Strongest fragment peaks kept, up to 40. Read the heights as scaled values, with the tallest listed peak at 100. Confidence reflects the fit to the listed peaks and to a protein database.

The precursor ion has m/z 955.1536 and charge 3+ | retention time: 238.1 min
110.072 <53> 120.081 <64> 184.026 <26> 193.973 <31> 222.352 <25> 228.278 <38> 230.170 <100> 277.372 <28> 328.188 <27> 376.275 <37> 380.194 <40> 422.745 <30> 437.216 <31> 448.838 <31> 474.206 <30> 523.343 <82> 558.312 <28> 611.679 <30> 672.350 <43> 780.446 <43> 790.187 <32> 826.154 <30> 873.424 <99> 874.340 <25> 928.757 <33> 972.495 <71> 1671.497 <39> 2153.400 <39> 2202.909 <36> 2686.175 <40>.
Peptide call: [TMT6plex]-AEGANSNVFSMFEQTQIQEFK[TMT6plex], probability 90%
Modifications: a TMT 6/10/11-plex tag on the N-terminus and a TMT 6/10/11-plex tag on K21; Calculated mass: 2862.4264 Da; Precursor mass error: +4.4 ppm; Explained intensity: 45%; Bonds covered: 7 of 20; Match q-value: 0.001; Protein match: Myosin regulatory light chain 2, ventricular/cardiac muscle isoform (MYL2, Q7M2V4); Taxon: Oryctolagus cuniculus; Measured neutral mass: 2862.439 Da
Labelled peaks:
110.072 <53>[unknown] 120.081 <64>[immonium F] 184.026 <26>[unknown] 193.973 <31>[unknown] 222.352 <25>[unknown] 228.278 <38>[unknown] 230.170 <100>[tag ion] 277.372 <28>[unknown] 328.188 <27>[unknown] 376.275 <37>[y1+] 380.194 <40>[unknown] 422.745 <30>[unknown] 437.216 <31>[unknown] 448.838 <31>[unknown] 474.206 <30>[unknown] 523.343 <82>[y2+] 558.312 <28>[b4+] 611.679 <30>[unknown] 672.350 <43>[b5+] 780.446 <43>[y4+] 790.187 <32>[unknown] 826.154 <30>[unknown] 873.424 <99>[b7+] 874.340 <25>[unknown] 928.757 <33>[unknown] 972.495 <71>[b8+] 1671.497 <39>[unknown] 2153.400 <39>[unknown] 2202.909 <36>[unknown] 2686.175 <40>[unknown].

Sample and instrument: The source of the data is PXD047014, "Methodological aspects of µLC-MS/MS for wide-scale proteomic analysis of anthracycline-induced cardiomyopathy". Sample from Oryctolagus cuniculus. Sample conditions: strain: New Zealand White; material: left ventricular myocardium; tmt channels: daunorubicin-treated and saline control, 3 animals each. Proteins were digested with trypsin. Instrument: Q Exactive, HCD.